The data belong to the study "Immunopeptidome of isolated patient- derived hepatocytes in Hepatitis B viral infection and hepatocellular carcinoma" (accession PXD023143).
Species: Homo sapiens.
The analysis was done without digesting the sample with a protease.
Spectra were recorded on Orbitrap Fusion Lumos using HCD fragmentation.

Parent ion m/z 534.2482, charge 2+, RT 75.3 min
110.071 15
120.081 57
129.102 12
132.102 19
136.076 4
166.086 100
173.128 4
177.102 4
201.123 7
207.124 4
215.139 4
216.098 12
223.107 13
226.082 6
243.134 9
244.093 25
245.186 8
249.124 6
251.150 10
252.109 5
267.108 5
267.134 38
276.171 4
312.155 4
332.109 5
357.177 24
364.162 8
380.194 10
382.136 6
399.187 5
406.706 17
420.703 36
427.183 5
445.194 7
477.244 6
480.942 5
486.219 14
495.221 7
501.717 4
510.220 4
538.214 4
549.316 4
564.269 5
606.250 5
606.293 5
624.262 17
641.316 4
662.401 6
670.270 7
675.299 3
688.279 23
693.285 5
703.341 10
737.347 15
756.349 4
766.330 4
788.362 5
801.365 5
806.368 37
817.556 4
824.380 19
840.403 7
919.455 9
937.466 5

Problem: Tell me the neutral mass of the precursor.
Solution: Using (m/z − 1.00728) × 2, the mass is 1066.482 Da.

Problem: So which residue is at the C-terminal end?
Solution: F, phenylalanine.

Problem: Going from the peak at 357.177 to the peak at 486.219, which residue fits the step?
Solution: The two peaks differ by 129.042; this matches glutamate (E), residue mass 129.043.

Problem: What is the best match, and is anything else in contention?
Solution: NELESDLTF
Match probability: 0.99

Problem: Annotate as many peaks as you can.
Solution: immonium F = 120.08, y1 = 166.09, int. LT = 215.14, a2 = 216.10, b2-H2O = 226.08, int. EL = 243.13, b2 = 244.09, y2-H2O = 249.12, y2 = 267.13, int. ESD = 332.11, b3 = 357.18, int. LESD = 445.19, b4 = 486.22, y5-H2O = 564.27, b6-H2O = 670.27, b6 = 688.28, b7 = 801.37
Looks chimeric with: EHDIELSLI [z=2] - y1 = 132.10, y2 = 245.19, b2 = 267.11, b3 = 382.14, b4 = 495.22, b5 = 624.26, b6 = 737.35, b7 = 824.38, b8 = 937.47